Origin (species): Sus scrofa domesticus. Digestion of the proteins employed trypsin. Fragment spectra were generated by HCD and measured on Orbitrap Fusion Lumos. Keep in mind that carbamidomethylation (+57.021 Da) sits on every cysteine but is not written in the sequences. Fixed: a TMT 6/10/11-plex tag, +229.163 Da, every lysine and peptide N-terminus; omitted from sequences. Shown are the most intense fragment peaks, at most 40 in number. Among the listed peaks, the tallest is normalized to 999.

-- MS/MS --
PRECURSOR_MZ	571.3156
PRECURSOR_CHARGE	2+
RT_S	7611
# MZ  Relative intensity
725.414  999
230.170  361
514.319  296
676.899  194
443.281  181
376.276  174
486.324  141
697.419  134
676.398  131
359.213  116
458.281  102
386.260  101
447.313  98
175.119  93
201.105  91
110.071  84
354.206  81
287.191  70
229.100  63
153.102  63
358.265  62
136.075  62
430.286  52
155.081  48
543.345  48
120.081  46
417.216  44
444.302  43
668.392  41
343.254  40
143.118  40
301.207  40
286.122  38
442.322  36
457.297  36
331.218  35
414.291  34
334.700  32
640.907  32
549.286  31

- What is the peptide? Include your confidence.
  GVGAGPGPMGL
Chance of being right: 0.99
Runners-up: none in contention

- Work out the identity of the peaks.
  155.081 int. GP, 201.105 int. PM-CO, 229.100 int. PM, 230.170 whole tag, 286.122 int. GPM, 287.191 b1, 358.265 a2, 386.260 b2, 417.216 y4, 443.281 b3, 486.324 a4, 514.319 b4, 668.392 b6, 697.419 a7, 725.414 b7

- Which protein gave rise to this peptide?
  Alpha2 chain of type I collagen (COL1A2, A0A1S7J1Y9), residues 85 to 95.

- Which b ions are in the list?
  b1, b2, b3, b4, b6 and b7.

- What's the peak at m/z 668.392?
  The annotation at m/z 668.392 is b6, which stands for the first 6 residues (GVGAGP), charge 1+.